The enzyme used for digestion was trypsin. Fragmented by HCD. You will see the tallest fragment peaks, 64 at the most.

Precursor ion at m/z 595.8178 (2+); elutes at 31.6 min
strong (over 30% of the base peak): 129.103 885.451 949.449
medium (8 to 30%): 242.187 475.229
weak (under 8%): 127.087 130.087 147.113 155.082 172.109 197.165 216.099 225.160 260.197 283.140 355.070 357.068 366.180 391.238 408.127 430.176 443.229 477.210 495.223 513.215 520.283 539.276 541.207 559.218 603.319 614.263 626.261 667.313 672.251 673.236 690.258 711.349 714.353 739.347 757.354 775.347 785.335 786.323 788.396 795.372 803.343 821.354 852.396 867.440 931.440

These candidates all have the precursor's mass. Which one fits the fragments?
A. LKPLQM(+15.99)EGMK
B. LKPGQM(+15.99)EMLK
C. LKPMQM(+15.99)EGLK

Option B. b and y ions that find a matching peak: 6 for A, 12 for B and 8 for C.

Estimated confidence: high
Matched peaks: y1-H2O 129.103 | y1-NH3 130.087 | y1 147.113 | b2-NH3 225.160 | b2 242.187 | y2 260.197 | internal PGQ 283.140 | y3 391.238 | internal M(+15.99)EM 408.127 | internal PGQM(+15.99) 430.176 | y8-CH4SO++ 443.229 | y8++ 475.229 | y4 520.283 | y9++ 539.276 | internal PGQM(+15.99)E 559.218 | y5-CH4SO 603.319 | y5 667.313 | internal PGQM(+15.99)EM 690.258 | y7-CH4SO 788.396 | y6 795.372 | y7 852.396 | b8-CH4SO 867.440 | y8-CH4SO 885.451 | b8 931.440 | y8 949.449